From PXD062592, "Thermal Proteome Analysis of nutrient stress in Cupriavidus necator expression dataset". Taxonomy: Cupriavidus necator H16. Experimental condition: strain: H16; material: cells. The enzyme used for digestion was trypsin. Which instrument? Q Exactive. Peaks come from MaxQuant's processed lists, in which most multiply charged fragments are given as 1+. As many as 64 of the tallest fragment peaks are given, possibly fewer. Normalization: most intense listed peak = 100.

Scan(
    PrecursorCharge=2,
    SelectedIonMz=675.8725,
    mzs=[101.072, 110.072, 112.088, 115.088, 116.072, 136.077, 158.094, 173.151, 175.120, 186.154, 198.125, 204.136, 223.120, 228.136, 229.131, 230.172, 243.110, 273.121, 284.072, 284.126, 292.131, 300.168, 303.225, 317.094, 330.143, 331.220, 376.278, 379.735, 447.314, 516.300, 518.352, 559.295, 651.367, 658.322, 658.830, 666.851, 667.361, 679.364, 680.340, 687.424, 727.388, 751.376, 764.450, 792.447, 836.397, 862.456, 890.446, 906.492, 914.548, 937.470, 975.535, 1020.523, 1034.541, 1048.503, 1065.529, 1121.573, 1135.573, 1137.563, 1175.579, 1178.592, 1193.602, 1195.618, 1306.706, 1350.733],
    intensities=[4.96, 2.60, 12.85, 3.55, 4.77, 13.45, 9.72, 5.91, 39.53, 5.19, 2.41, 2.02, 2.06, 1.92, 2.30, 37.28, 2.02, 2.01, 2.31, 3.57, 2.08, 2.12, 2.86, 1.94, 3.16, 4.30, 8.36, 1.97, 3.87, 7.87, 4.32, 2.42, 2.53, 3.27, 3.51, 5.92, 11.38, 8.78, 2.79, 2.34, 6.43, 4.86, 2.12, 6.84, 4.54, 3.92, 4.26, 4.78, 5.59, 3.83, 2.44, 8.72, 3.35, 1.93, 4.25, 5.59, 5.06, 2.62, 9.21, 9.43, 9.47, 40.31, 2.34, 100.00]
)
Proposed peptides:
* [TMT6plex]-TGQYLNQAAR (0.99)
PTMs: a TMT 6/10/11-plex tag on the N-terminus
Formula: C55[13C]4H96N17[15N]O18
Calculated monoisotopic mass: 1349.7255 Da
Mass error: +3.7 ppm
Backbone bonds with an ion: 7 of 9
Protein: RNA-directed DNA polymerase (E6A55_04470, A0AAE6DFY4)
Measured neutral mass: 1349.730 Da
Annotation: y1 175.12, y5 559.30, y9 1020.52, b1 331.22, b3 516.30, b4 679.36, b5 792.45, b6 906.49, b7 1034.54, y1-NH3 158.09, y2-NH3 229.13, y3-NH3 300.17, a1 303.23, a4 651.37, a5 764.45, p-NH3 2+ 667.36, p 1350.73, imm. Q 101.07, imm. R-NH3 112.09, imm. Y 136.08, tag ion 230.17